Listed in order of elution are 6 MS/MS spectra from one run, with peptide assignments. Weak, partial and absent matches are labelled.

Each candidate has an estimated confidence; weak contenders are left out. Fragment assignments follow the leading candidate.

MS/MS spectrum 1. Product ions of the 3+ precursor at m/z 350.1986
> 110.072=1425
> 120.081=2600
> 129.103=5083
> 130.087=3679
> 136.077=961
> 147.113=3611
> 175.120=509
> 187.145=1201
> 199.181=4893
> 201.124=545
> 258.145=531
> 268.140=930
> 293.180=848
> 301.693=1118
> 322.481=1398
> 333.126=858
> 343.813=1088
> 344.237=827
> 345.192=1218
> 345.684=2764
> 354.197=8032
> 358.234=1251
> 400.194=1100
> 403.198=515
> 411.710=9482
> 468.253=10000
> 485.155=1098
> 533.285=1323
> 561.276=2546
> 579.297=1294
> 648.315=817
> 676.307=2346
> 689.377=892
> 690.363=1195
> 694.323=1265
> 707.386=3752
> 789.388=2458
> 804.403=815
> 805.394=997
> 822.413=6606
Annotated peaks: 147.113 is y1 +K, 707.386 is y5, 354.197 is y5 2+, 822.413 is y6 +D, 411.710 is y6 2+, 468.253 is y7 2+ +I, 129.103 is y1-H2O, 130.087 is y1-NH3, 258.145 is y2-H2O, 689.377 is y5-H2O, 690.363 is y5-NH3, 345.192 is y5-H2O 2+, 345.684 is y5-NH3 2+, 804.403 is y6-H2O, 805.394 is y6-NH3, 403.198 is y6-NH3 2+, 199.181 is a2, 400.194 is internal-DQR, 561.276 is internal-QRFE, 120.081 is imm(F)
Leading candidate: IIDQRFEK
Confidence in the match: secure, 99%
Modifications: none
Matched intensity: 75%
Source protein: Inositol polyphosphate-5-phosphatase A (INPP5A, Q14642)

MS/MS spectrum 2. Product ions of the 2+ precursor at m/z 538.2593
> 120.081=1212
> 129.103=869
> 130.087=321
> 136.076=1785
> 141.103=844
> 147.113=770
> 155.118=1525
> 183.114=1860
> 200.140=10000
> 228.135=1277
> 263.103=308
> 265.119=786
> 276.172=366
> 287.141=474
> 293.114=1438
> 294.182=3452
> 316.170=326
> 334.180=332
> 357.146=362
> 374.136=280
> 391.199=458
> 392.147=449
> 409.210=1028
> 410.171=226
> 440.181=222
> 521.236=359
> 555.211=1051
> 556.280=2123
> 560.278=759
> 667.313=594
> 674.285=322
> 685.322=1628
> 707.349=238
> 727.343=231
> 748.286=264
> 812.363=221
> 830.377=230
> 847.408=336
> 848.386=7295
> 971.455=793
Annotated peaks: 147.113 is y1 +K, 294.182 is y2 +F, 409.210 is y3 +D, 556.280 is y4 +F, 685.322 is y5 +Q(+0.98), 848.386 is y6 +Y, 228.135 is b2 +NI, 391.199 is b3 +Y, 667.313 is b5 +Q(+0.98)F, 129.103 is y1-H2O, 130.087 is y1-NH3, 276.172 is y2-H2O, 830.377 is y6-H2O, 200.140 is a2, 263.103 is internal-FD, 265.119 is internal-YQ(+0.98)-CO, 293.114 is internal-YQ(+0.98), 392.147 is internal-Q(+0.98)FD, 410.171 is internal-FDF, 440.181 is internal-YQ(+0.98)F, 555.211 is internal-YQ(+0.98)FD, 120.081 is imm(F), 136.076 is imm(Y)
Leading candidate: NIYQ(+0.98)FDFK
Confidence in the match: secure, 99%
Modifications: deamidation on Q4
Matched intensity: 80%
Source protein: Inositol polyphosphate-5-phosphatase A (INPP5A, Q14642)

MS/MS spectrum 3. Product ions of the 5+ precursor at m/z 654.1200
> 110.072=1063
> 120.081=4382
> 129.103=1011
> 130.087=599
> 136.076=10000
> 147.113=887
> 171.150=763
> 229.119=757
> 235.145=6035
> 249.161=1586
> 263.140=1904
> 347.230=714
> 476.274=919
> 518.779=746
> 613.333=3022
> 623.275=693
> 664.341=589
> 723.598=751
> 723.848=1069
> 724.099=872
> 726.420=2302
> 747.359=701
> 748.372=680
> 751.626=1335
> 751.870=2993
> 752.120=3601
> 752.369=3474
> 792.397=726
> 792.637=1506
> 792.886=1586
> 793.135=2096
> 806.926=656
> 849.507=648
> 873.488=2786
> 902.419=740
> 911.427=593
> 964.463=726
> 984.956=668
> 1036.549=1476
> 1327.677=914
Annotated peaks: 147.113 is y1 +K, 347.230 is y3 +SL, 476.274 is y4 +E, 613.333 is y5 +H, 726.420 is y6 +L, 873.488 is y7 +F, 1036.549 is y8 +Y, 518.779 is y8 2+, 1327.677 is y11 +GSF, 664.341 is y11 2+, 806.926 is y14 2+ +TAL, 964.463 is y24 3+, 263.140 is b2 +VY, 129.103 is y1-H2O, 130.087 is y1-NH3, 235.145 is a2, 229.119 is internal-LD, 110.072 is imm(H), 120.081 is imm(F), 136.076 is imm(Y)
Leading candidate: VYLDEN(+0.98)YKSQEHFTALGSFYFLHESLK
Confidence in the match: uncertain, 50%
Alternatives: VYLDENYKSQ(+0.98)EHFTALGSFYFLHESLK, outside chance, 30%; VYLDENYKSQEHFTALGSFYFLHESLK at M+1, outside chance, 10%
Source protein: Inositol polyphosphate-5-phosphatase A (INPP5A, Q14642)

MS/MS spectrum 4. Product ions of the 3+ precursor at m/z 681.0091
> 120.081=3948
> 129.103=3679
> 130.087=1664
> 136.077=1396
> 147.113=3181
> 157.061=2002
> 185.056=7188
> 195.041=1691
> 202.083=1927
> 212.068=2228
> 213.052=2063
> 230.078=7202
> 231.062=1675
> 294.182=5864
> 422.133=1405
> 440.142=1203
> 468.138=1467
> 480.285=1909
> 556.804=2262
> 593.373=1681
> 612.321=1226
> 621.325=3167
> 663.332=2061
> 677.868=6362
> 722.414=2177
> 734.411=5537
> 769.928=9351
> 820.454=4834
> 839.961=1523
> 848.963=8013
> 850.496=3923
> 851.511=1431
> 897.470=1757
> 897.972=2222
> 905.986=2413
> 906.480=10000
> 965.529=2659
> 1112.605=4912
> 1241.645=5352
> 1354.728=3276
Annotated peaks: 147.113 is y1 +K, 294.182 is y2 +F, 480.285 is y4 +SV, 593.373 is y5 +L, 722.414 is y6 +E, 965.529 is y8 +DK, 1112.605 is y9 +F, 556.804 is y9 2+, 1241.645 is y10 +E, 621.325 is y10 2+, 1354.728 is y11 +L, 677.868 is y11 2+, 734.411 is y12 2+ +L, 769.928 is y13 2+ +A, 820.454 is y14 2+ +T, 848.963 is y15 2+ +G, 906.480 is y16 2+ +N(+0.98), 230.078 is b2 +DN, 129.103 is y1-H2O, 130.087 is y1-NH3, 612.321 is y10-H2O 2+, 839.961 is y15-H2O 2+, 897.470 is y16-H2O 2+, 897.972 is y16-NH3 2+, 212.068 is b2-H2O, 213.052 is b2-NH3, 202.083 is a2, 120.081 is imm(F)
Leading candidate: DNN(+0.98)GTALLEFDKELSVFK
Confidence in the match: probable, 95%
Modifications: deamidation on N3
Matched intensity: 80%
Source protein: Inositol polyphosphate-5-phosphatase A (INPP5A, Q14642)

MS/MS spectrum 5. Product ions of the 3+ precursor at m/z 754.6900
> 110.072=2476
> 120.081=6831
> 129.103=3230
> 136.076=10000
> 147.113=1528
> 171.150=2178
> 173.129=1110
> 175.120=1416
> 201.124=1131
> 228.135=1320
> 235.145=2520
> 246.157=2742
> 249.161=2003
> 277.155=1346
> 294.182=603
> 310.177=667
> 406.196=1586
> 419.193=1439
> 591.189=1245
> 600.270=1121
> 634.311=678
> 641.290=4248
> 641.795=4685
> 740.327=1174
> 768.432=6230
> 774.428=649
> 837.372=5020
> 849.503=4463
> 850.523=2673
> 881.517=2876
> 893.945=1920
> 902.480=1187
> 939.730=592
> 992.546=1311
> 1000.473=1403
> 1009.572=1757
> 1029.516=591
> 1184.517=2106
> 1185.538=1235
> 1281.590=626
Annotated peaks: 175.120 is y1 +R, 246.157 is y2 +A, 740.327 is y6, 837.372 is y7 +P, 419.193 is y7 2+, 1184.517 is y10 +PSY, 1281.590 is y11 +P, 641.290 is y11 2+, 277.155 is b2 +LY, 406.196 is b3 +E, 634.311 is b5 +LD, 249.161 is a2, 173.129 is internal-IS-CO, 201.124 is internal-IS, 120.081 is imm(F), 136.076 is imm(Y), 641.795 is y11 2+ 13C
Leading candidate: LYELDISFPPSYPYSEDAR
Confidence in the match: secure, 99%
Modifications: none
Matched intensity: 52%
Source protein: Inositol polyphosphate-5-phosphatase A (INPP5A, Q14642)

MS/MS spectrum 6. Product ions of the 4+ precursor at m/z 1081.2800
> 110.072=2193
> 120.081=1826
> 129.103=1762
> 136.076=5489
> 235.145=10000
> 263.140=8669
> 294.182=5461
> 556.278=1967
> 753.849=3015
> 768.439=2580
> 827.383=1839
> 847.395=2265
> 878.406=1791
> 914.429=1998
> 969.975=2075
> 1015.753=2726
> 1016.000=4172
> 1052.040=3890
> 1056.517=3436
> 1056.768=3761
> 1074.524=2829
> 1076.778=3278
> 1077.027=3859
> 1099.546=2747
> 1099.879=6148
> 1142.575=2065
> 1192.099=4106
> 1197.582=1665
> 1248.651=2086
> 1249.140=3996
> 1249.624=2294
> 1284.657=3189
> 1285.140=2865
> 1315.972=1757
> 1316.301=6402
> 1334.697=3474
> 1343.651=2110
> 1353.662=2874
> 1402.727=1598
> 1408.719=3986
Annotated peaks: 294.182 is y2 +FK, 556.278 is y4 +FD, 847.395 is y6 +YQ, 1074.524 is y8 +NI, 1402.727 is y11 +SLK, 1192.099 is y19 2+, 1248.651 is y20 2+ +L, 1334.697 is y22 2+ +TA, 1099.546 is y27 3+, 1315.972 is y32 3+, 1353.662 is y33 3+ +L, 263.140 is b2 +VY, 753.849 is b12 2+, 827.383 is b13 2+ +F, 969.975 is b16 2+ +TAL, 129.103 is y1-H2O, 1056.517 is y8-H2O, 235.145 is a2, 1076.778 is parent-NH3 4+, 110.072 is imm(H), 120.081 is imm(F), 136.076 is imm(Y), 1077.027 is parent-NH3 4+ 13C, 1099.879 is y27 3+ 13C, 1316.301 is y32 3+ 13C
Leading candidate: VYLDENYKSQEHFTALGSFYFLHESLKNIYQFDFK at M+1
Confidence in the match: probable, 90%
Modifications: none
Matched intensity: 68%
Source protein: Inositol polyphosphate-5-phosphatase A (INPP5A, Q14642)

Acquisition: Species of origin: Homo sapiens. Digestion was done with trypsin. Note that fragmentation was by HCD.